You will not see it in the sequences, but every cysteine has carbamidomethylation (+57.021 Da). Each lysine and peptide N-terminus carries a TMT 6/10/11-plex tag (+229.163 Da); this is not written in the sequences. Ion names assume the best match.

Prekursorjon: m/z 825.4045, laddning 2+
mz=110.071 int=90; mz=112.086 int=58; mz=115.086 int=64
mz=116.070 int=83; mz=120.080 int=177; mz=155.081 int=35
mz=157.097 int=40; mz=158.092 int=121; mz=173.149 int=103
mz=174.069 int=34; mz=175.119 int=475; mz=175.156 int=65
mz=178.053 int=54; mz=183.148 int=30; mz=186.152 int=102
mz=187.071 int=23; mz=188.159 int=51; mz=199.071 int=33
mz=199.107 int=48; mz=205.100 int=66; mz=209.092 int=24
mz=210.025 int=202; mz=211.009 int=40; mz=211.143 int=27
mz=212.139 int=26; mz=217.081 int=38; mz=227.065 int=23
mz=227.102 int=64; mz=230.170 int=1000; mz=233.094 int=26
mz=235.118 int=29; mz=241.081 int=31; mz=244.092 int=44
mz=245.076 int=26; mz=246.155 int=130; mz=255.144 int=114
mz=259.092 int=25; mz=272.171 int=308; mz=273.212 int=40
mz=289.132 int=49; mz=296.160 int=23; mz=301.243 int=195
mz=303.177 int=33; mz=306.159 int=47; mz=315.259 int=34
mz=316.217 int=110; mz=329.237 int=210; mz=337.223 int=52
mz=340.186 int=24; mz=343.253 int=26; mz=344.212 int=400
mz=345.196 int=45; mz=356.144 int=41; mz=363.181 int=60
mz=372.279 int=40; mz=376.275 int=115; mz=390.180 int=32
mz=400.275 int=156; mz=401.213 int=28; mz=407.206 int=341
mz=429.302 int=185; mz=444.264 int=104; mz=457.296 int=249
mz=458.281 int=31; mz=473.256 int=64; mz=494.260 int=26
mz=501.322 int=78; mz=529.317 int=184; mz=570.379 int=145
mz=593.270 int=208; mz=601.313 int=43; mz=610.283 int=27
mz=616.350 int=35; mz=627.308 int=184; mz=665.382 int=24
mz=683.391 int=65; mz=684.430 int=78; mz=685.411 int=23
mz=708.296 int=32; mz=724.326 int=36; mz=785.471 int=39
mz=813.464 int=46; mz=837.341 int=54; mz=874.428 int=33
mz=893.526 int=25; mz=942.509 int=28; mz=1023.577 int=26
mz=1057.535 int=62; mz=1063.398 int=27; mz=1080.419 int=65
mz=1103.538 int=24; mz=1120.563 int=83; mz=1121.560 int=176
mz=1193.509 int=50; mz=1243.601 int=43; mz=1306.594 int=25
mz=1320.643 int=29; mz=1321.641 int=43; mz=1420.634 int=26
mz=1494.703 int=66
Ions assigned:
  175.119 y1
  306.159 y2
  407.206 y3
  593.270 y5
  708.296 y6
  837.341 y7
  1080.419 y9
  1193.509 y10
  1306.594 y11
  344.212 b1
  457.296 b2
  570.379 b3
  813.464 b5
  942.509 b6
  1057.535 b7
  1243.601 b9
  158.092 y1-NH3
  289.132 y2-NH3
  390.180 y3-NH3
  1063.398 y9-NH3
  316.217 a1
  429.302 a2
  785.471 a5
  112.086 immonium R-NH3
  230.170 whole tag
Candidates, best first:
1. NIINEEDADTMR | high
Mods: only the fixed ones; Formula: C64[13C]4H113N18[15N]O26S; Explained intensity: 44%; Backbone bonds with an ion: 9 of 11; From protein: Remodeling and spacing factor 1 (RSF1, Q96T23); Residues: 139-150; Order not shown by the fragments: N4-E5, A8-D9

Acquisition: organism=Homo sapiens. Sample conditions: strain: HuCCT1; material: biliary tract cancer cells; extract: whole proteome. Digestion protease: trypsin. Spectra from Q Exactive.